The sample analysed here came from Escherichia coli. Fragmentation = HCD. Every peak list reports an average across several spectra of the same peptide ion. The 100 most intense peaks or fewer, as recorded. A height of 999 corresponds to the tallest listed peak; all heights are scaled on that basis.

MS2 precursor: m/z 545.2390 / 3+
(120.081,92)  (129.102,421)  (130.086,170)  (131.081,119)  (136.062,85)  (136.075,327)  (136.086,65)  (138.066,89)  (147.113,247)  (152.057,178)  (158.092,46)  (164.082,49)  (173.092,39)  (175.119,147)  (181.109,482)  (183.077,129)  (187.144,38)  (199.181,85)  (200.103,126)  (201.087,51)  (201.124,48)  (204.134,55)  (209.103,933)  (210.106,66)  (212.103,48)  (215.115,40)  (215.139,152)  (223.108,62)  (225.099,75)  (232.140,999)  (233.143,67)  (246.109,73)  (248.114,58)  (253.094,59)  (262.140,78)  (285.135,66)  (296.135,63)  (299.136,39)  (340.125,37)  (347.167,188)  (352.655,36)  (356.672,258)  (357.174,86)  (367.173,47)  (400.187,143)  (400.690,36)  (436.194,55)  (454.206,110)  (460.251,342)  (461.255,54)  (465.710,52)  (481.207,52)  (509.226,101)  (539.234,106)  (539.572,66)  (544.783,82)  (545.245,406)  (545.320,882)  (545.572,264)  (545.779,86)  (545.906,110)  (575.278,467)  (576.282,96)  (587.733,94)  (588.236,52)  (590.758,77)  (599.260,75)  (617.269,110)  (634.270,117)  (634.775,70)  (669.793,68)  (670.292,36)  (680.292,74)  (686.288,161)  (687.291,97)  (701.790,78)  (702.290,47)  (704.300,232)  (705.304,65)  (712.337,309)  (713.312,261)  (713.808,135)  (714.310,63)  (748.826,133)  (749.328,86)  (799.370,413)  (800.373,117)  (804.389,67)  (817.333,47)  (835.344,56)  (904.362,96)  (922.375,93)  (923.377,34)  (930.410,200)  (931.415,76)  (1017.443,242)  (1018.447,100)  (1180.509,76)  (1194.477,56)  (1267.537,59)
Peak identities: 175.119 y1 +R, 232.140 y2 +G, 347.167 y3 +N[Deamidated], 460.251 y4 +L, 575.278 y5 +D, 712.337 y6 +H, 356.672 y6++, 799.370 y7 +S, 400.187 y7++, 930.410 y8 +M, 465.710 y8++, 1017.443 y9 +S, 509.226 y9++, 1180.509 y10 +Y, 590.758 y10++, 1267.537 y11 +S, 634.270 y11++, 669.793 y12++ +A, 713.312 y13++ +S, 748.826 y14++ +A, 209.103 b2 +HA, 296.135 b3 +S, 367.173 b4 +A, 454.206 b5 +S, 617.269 b6 +Y, 704.300 b7 +S, 352.655 b7++, 835.344 b8 +M, 922.375 b9 +S, 587.733 b11++ +HD, 701.790 b13++ +LN[Deamidated], 158.092 y1-NH3, 215.115 y2-NH3, 436.194 b5-H2O, 599.260 b6-H2O, 686.288 b7-H2O, 817.333 b8-H2O, 904.362 b9-H2O, 181.109 a2, 539.234 p-H2O+++, 545.245 p+++, 225.099 internal SH, 246.109 internal SAS, 253.094 internal HD, 340.125 internal SHD, 481.207 internal HDLN[Deamidated], 136.075 imm Y, 210.106 b2 13C, 233.143 y2 13C, 357.174 y6++ 13C, 400.690 y7++ 13C, 461.255 y4 13C, 539.572 p-H2O+++ 13C, 545.572 p+++ 13C, 545.906 p+++ 13C2, 576.282 y5 13C, 588.236 b11++ 13C, 634.775 y11++ 13C, 670.292 y12++ 13C, 687.291 b7-H2O 13C, 702.290 b13++ 13C, 705.304 b7 13C, 713.808 y13++ 13C, 714.310 y13++ 13C2, 749.328 y14++ 13C, 800.373 y7 13C, 923.377 b9 13C, 931.415 y8 13C, 1018.447 y9 13C
Peptide call: HASASYSMSHDLN[Deamidated]GR (near certain)
Mods: deamidation on N13
Elemental formula: C66H100N22O25S
Share of listed intensity explained: 73%
Protein match: Outer membrane usher protein FimD (fimD, P30130)
Taxon: Escherichia coli
Residues the ladder does not order: none